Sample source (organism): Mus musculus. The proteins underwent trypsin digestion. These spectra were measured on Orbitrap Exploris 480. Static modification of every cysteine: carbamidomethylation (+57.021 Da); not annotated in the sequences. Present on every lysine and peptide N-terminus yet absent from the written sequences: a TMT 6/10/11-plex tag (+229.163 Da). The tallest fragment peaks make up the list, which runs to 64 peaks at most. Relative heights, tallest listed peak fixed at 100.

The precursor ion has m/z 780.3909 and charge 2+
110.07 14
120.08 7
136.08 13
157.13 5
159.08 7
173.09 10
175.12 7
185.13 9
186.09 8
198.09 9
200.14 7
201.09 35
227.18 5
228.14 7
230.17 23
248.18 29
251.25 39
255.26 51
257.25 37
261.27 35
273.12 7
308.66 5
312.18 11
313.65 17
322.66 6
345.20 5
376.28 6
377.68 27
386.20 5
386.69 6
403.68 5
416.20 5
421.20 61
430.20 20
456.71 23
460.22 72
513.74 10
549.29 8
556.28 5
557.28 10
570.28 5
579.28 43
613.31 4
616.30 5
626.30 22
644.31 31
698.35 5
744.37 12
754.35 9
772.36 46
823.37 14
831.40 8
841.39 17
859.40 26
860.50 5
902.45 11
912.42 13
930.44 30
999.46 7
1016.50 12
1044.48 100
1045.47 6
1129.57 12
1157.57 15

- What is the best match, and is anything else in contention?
  DDPSQSANLLAEA, almost certain

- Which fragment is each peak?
  m/z 345.20: b1
m/z 460.22: b2
m/z 557.28: b3
m/z 644.31: b4
m/z 772.36: b5
m/z 859.40: b6
m/z 930.44: b7
m/z 1044.48: b8
m/z 1157.57: b9
m/z 201.09: y2-H2O
m/z 626.30: b4-H2O
m/z 754.35: b5-H2O
m/z 841.39: b6-H2O
m/z 912.42: b7-H2O
m/z 744.37: a5
m/z 1129.57: a9
m/z 273.12: SAN internal
m/z 386.20: SANL internal
m/z 230.17: cleaved tag

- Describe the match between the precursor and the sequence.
  -0.3 ppm, based on a calculated m/z of 780.3912.

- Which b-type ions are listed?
  b1, b2, b3, b4, b5, b6, b7, b8 and b9.

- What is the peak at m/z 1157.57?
  The ion observed at m/z 1157.57 is b9. It represents the first 9 residues (DDPSQSANL), charge 1+.